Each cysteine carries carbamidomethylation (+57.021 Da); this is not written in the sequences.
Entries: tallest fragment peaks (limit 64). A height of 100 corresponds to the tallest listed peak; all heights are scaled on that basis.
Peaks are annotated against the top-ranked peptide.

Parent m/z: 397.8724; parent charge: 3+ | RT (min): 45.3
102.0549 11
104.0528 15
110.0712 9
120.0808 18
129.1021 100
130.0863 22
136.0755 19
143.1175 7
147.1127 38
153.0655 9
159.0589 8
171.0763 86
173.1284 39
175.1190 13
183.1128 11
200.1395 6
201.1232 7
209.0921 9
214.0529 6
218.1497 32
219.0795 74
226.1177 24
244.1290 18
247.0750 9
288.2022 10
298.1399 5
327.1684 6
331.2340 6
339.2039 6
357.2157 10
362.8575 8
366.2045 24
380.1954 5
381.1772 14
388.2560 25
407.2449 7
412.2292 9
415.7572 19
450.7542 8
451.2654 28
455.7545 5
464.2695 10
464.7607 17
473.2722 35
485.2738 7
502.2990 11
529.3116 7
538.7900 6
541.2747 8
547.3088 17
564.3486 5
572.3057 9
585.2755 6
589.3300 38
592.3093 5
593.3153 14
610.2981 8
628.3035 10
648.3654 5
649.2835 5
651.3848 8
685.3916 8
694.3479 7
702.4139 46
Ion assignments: 104.0528 immonium M, 129.1021 y1-H2O, 130.0863 y1-NH3, 147.1127 y1, 200.1395 y2-H2O, 201.1232 y2-NH3, 218.1497 y2, 219.0795 a2, 244.1290 DK internal, 247.0750 b2, 331.2340 y3, 357.2157 DKL internal, 388.2560 y4, 407.2449 y8-NH3²⁺, 415.7572 y8²⁺, 464.2695 y9-H2O²⁺, 464.7607 y9-NH3²⁺, 473.2722 y9²⁺, 485.2738 y5-NH3, 502.2990 y5, 538.7900 y10²⁺, 572.3057 y6-NH3, 585.2755 b5-H2O, 589.3300 y6, 685.3916 y7-NH3, 702.4139 y7
First choice: DMDKLSNGLAK
Confidence: secure, 99%
Formula: C49H86N14O18S
Theoretical neutral mass: 1190.5965 Da
Backbone bonds with an ion: 10 of 10
Observed mass: 1190.595 Da

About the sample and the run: Digested with trypsin. Instrument = Orbitrap Exploris 480; fragmentation = HCD.